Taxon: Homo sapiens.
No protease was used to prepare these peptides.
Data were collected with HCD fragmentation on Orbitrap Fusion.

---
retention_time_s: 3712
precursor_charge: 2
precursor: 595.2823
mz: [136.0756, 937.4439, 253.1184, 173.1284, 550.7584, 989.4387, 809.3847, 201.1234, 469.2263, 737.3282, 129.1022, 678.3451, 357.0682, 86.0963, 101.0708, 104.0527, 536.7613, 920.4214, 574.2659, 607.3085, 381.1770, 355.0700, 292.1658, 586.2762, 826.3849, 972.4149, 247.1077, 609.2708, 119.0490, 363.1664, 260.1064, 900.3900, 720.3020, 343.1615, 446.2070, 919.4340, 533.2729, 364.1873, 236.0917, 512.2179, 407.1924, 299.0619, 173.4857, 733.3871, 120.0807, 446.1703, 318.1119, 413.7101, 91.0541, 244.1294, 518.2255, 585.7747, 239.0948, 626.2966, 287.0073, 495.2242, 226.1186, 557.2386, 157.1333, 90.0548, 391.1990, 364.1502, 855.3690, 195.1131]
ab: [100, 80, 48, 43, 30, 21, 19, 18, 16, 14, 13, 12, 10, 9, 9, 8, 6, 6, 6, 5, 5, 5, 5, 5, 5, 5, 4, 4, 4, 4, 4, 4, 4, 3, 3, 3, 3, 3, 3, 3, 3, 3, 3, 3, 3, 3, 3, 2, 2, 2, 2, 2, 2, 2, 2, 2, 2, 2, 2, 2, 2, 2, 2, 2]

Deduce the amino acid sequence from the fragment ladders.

Precursor: m/z 595.2823; charge: 2+; neutral mass: 1188.550 Da.

y series read C-terminus first; origin at water plus a proton (19.018):
y1 90.0548: +71.0370 = A
y2 253.1184: +163.0636 = Y
y3 381.1770: +128.0586 = Q
y4 512.2179: +131.0409 = M
y? 989.4387: +477.2208 = an unresolved gap
From the last y ion to the whole peptide (MH+): 200.12 = tentatively L/I + S, or T + V, order unknown

b series (read from the N-terminus; start 1.007, a proton):
b2 201.1234: +200.1161 = tentatively L/I + S, or T + V, order unknown
b3 364.1873: +163.0639 = Y
b5 607.3085: +243.1212 = tentatively D + K, or R + S, order unknown
b6 678.3451: +71.0366 = A
b7 809.3847: +131.0396 = M
b8 937.4439: +128.0592 = Q
Spacing between the final b ion and MH+ minus water: 234.10 = tentatively A + Y, or F + S, or H + P, order unknown

Partial sequence: (200.1161 Da)Y(243.1212 Da)AMQYA.

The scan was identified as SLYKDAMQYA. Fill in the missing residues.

200.1161 Da is SL, whose residues add up to 200.116.
243.1212 Da is KD, whose residues add up to 243.122.
Calculated mass 1188.549 Da; observed 1188.550 Da.

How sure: 99%
Explained peaks:
86.0963: imm(L/I)
90.0548: y1
101.0708: imm(Q)
104.0527: imm(M)
136.0756: imm(Y)
173.1284: a2
201.1234: b2
244.1294: internal-KD
253.1184: y2
260.1064: internal-MQ
292.1658: internal-YK
318.1119: internal-DAM
363.1664: y3-18
364.1502: y3-17
364.1873: b3
381.1770: y3
407.1924: internal-YKD
446.1703: internal-DAMQ
446.2070: internal-KDAM
469.2263: b8^2+
495.2242: y8^2+
512.2179: y4
550.7584: b9^2+
586.2762: precursor-18^2+
607.3085: b5
678.3451: b6
809.3847: b7
919.4340: b8-18
920.4214: b8-17
937.4439: b8
972.4149: y8-17
989.4387: y8